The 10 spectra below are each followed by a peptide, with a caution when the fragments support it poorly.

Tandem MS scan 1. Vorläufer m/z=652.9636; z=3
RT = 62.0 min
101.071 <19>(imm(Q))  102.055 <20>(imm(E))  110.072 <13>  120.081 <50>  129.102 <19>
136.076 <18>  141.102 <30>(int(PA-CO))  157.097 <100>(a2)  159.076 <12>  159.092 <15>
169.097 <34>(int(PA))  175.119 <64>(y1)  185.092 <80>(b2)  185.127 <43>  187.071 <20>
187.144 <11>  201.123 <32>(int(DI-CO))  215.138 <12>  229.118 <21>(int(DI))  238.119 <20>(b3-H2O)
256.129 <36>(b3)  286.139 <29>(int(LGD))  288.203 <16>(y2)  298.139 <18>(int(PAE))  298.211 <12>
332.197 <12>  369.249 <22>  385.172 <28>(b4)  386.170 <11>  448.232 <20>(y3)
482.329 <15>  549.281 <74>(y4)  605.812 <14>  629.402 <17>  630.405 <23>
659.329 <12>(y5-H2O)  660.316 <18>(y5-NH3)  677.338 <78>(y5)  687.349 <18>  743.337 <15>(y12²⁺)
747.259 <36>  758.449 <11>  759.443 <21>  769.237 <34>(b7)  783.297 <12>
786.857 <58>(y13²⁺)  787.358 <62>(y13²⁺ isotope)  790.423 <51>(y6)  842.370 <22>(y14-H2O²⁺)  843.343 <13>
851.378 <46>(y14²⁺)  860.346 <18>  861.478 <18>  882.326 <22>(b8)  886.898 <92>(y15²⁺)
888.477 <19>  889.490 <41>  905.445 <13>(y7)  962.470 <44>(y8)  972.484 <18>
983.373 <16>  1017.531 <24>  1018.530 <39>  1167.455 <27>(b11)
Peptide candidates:
* SPAESC(+57.02)DLLGDIQTC(+57.02)IR + a sodium ion in place of a proton (+21.982 Da) (site open) [0.90]
Neutral mass: 1955.869 Da

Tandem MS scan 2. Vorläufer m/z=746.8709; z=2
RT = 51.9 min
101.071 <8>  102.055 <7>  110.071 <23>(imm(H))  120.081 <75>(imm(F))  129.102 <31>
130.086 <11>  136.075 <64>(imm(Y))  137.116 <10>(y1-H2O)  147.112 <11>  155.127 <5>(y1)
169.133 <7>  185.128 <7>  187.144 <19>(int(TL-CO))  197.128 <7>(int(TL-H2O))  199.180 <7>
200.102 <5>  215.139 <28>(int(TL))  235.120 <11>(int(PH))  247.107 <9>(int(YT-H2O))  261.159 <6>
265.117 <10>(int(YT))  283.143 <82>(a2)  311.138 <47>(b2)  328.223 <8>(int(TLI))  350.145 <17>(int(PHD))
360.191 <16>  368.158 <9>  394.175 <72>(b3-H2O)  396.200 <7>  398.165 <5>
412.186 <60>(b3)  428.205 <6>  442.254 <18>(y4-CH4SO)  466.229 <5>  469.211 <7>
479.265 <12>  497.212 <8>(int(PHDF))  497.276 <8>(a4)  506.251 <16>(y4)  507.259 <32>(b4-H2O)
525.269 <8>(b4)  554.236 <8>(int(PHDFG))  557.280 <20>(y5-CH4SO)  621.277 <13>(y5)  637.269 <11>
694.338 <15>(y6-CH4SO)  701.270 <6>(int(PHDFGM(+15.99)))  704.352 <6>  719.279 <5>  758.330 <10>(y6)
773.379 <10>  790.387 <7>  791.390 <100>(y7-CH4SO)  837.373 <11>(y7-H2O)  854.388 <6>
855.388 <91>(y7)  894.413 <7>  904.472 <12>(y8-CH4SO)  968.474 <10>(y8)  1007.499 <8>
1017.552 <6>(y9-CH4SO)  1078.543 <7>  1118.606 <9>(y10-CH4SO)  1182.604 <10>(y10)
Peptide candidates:
* FYTLIPHDFGM(+15.99)K(+8.01) [0.99]
Theoretical neutral mass: 1491.7312 Da
Neutral mass: 1491.727 Da

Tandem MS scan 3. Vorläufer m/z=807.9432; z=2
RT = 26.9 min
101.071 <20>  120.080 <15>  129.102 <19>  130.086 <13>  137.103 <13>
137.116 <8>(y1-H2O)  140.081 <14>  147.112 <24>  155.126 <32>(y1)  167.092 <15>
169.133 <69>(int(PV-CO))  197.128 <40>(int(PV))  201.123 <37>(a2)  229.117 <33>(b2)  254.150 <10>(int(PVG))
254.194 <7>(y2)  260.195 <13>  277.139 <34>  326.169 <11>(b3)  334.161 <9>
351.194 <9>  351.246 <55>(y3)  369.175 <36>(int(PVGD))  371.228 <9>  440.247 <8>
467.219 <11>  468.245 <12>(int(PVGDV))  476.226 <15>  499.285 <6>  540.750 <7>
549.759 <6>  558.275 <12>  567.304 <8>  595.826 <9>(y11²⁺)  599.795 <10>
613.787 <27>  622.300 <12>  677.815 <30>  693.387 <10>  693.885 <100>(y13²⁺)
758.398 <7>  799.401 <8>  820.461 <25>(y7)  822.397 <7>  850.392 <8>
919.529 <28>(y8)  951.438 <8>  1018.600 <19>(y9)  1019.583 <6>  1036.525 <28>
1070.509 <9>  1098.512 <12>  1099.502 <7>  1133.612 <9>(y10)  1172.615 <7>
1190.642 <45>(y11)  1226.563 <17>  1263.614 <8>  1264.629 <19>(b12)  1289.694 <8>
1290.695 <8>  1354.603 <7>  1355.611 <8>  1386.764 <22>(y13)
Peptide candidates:
* VEPVGDVVSTR(+10.01)DPVK(+8.01) [0.99]
Theoretical neutral mass: 1613.8744 Da
Neutral mass: 1613.872 Da

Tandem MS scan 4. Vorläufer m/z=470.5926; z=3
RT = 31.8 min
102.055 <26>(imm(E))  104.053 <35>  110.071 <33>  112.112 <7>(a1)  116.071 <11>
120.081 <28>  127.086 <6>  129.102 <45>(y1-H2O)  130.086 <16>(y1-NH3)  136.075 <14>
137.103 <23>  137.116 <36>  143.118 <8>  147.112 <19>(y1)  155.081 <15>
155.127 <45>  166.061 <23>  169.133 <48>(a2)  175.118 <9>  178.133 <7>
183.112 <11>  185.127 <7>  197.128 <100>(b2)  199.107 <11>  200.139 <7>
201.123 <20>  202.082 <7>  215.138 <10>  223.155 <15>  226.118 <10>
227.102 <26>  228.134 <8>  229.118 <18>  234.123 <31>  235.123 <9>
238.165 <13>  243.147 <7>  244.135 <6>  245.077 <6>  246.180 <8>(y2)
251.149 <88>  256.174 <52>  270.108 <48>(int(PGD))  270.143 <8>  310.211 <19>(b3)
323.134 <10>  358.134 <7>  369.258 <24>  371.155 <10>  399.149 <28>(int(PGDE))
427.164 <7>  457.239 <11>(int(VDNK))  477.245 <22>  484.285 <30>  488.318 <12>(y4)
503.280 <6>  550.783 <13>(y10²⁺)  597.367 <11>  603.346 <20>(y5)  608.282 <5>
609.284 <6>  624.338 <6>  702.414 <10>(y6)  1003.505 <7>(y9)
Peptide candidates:
* (+26.02)-LGLPGDEVDNKVK [0.85]
Theoretical neutral mass: 1408.7562 Da
Neutral mass: 1408.756 Da

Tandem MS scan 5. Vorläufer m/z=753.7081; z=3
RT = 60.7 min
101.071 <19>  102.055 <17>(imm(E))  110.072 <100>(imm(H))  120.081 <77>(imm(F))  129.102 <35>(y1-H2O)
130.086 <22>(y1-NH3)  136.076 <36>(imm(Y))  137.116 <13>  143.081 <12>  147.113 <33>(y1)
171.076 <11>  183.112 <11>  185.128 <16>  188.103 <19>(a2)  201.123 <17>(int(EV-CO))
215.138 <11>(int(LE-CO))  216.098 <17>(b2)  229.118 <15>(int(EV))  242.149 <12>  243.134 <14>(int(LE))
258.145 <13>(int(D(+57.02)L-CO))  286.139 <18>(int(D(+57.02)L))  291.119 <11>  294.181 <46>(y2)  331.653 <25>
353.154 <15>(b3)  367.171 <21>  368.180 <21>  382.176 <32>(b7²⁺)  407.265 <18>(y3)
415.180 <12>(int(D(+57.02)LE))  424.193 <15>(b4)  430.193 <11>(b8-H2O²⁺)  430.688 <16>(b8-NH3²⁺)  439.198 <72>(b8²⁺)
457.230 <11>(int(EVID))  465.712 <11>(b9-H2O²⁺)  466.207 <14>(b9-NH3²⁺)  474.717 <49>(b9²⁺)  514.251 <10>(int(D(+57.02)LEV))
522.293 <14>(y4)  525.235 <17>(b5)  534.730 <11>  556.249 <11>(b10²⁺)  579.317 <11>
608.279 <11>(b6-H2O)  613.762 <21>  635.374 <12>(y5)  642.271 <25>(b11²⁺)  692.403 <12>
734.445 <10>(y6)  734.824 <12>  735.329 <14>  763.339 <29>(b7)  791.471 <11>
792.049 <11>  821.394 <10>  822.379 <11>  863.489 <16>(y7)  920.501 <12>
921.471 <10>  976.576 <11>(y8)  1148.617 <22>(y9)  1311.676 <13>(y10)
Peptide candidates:
* NTHATTHNAYD(+57.02)LEVIDIFK [0.65]
Neutral mass: 2258.102 Da

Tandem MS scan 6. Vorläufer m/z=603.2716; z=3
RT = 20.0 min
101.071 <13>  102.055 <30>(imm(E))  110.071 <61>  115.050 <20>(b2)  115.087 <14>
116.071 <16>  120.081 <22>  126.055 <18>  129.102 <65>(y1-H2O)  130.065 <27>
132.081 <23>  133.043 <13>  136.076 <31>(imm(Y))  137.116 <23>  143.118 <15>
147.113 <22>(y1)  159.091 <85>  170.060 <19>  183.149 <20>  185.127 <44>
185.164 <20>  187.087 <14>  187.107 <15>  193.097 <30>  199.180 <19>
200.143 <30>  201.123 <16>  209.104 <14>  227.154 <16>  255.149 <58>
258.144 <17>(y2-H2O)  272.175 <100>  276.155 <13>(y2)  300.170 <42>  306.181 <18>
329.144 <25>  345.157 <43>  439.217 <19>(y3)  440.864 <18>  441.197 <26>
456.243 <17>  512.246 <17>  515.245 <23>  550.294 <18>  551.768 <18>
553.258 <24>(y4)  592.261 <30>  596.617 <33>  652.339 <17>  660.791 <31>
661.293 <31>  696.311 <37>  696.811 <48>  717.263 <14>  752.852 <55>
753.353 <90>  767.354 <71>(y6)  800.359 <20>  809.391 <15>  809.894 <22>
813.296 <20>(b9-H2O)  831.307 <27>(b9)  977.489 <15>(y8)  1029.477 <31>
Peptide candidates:
* GGSDD(-18.01)SSKDPIDVNYEK [0.20]
* GGSDDSSKD(-18.01)PIDVNYEK [0.20]
* GGSD(-18.01)DSSKDPIDVNYEK [0.20]
* GGSDDS(-18.01)SKDPIDVNYEK [0.10]
The site of the modification is ambiguous.
Neutral mass: 1806.793 Da

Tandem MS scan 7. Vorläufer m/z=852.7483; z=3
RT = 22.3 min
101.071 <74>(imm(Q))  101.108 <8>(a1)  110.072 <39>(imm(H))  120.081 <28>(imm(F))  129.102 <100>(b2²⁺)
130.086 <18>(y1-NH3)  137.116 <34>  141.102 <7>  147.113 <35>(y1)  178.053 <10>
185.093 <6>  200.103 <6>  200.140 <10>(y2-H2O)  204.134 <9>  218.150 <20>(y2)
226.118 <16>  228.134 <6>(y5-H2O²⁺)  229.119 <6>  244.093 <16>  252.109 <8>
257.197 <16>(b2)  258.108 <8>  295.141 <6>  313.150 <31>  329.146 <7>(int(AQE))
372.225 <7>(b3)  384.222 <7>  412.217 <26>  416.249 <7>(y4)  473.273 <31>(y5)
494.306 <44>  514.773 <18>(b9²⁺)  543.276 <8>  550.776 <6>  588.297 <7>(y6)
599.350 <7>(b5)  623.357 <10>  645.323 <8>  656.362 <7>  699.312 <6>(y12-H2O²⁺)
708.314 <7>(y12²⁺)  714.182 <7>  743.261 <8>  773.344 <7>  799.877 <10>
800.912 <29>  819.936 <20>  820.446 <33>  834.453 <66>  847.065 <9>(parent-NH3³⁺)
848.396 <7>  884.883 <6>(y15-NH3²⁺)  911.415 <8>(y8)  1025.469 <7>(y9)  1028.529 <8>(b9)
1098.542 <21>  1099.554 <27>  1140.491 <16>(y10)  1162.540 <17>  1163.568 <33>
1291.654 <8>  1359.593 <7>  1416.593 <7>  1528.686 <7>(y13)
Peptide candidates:
* KKDQVTAQEIFQDNH(+57.02)EDGPTAK [0.35]
* KKDQVTAQEIFQDNHED(+57.02)GPTAK [0.20]
* KKDQVTAQEIFQDNHE(+57.02)DGPTAK [0.20]
The site of the modification is ambiguous.
Neutral mass: 2555.223 Da

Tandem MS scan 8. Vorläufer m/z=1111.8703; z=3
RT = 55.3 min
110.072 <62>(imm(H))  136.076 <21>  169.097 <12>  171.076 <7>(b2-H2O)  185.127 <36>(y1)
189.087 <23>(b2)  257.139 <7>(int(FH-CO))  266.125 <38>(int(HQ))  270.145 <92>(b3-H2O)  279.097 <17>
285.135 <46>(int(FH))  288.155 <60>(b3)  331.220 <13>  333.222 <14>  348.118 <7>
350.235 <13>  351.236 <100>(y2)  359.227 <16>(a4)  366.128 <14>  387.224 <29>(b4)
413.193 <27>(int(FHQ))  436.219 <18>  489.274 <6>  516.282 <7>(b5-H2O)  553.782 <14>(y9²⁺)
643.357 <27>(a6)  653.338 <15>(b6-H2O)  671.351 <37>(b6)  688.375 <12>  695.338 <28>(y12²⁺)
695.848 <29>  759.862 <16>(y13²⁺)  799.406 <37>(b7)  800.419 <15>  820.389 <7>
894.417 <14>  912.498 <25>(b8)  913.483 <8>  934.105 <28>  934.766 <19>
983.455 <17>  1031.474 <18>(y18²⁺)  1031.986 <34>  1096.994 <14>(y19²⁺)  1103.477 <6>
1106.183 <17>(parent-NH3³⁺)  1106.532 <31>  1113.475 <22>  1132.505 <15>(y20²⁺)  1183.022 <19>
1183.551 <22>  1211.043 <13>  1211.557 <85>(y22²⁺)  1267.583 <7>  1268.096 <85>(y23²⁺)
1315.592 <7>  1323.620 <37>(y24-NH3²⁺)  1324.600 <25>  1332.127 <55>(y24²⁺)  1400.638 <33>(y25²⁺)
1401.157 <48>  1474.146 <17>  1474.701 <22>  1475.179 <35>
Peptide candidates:
* TSVVFHQLGTAMPMSVEEGPEC(+57.02)QGPVVDR(+10.01)R(+10.01) [0.99]
Theoretical neutral mass: 3332.5855 Da
Neutral mass: 3332.589 Da

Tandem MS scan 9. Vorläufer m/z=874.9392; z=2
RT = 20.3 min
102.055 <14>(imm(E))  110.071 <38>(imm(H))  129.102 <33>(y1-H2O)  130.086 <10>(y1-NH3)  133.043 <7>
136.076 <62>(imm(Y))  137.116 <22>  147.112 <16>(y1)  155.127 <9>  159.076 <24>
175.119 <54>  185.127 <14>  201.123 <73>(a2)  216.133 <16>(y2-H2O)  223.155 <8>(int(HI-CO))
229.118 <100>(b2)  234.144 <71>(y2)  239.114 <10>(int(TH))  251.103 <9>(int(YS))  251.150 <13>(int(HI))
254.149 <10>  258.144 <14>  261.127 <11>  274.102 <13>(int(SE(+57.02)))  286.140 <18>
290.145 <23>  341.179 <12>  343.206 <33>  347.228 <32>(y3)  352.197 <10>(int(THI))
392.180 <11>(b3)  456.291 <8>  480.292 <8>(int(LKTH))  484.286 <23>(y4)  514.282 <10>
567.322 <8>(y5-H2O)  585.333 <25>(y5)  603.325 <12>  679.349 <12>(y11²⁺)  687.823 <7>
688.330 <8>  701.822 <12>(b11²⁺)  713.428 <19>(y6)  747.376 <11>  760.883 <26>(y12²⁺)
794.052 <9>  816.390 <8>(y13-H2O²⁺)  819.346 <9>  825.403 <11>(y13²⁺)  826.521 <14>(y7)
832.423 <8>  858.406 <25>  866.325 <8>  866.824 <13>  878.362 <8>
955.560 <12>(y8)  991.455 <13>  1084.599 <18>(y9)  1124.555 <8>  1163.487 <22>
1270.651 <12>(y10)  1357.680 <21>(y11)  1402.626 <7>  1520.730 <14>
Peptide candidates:
* VEYSE(+57.02)EELKTHISK [0.75]
Neutral mass: 1747.864 Da

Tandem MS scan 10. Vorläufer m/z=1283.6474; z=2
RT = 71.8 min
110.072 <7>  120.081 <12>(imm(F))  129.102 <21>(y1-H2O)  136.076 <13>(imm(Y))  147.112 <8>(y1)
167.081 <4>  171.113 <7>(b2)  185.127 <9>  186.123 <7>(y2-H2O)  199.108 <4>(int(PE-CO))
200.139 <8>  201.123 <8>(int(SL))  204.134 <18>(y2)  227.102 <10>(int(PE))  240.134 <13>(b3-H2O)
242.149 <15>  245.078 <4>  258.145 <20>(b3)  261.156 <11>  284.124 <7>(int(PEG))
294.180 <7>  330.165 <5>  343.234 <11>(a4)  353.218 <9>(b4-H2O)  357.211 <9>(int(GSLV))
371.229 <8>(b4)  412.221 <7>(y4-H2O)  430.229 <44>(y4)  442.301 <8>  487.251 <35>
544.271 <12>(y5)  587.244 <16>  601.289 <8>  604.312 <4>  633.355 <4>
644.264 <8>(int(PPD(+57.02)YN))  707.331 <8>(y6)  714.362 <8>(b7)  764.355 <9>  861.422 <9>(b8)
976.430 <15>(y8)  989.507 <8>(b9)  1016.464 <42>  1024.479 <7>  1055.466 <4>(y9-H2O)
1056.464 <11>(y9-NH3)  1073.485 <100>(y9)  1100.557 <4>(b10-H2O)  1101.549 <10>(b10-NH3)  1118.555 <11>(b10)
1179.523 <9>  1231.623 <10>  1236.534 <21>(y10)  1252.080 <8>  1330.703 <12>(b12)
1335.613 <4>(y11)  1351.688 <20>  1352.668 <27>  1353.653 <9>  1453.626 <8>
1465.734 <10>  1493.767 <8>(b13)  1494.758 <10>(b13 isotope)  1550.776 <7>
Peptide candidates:
* LGSLVDEFKELVYPPD(+57.02)YNPEGK [0.35]
Neutral mass: 2565.280 Da

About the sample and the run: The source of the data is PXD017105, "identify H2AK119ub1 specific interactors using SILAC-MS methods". The sample was prepared from Homo sapiens. Sample details: strain: HEK293T; material: nuclear extract pull-down; extract: mononucleosome pull-down, in-gel digest; bait: H2AK119ub1 mononucleosome and unmodified H2A mononucleosome mixed. The proteins underwent trypsin digestion. The instrument was Q Exactive, and the fragmentation method was HCD.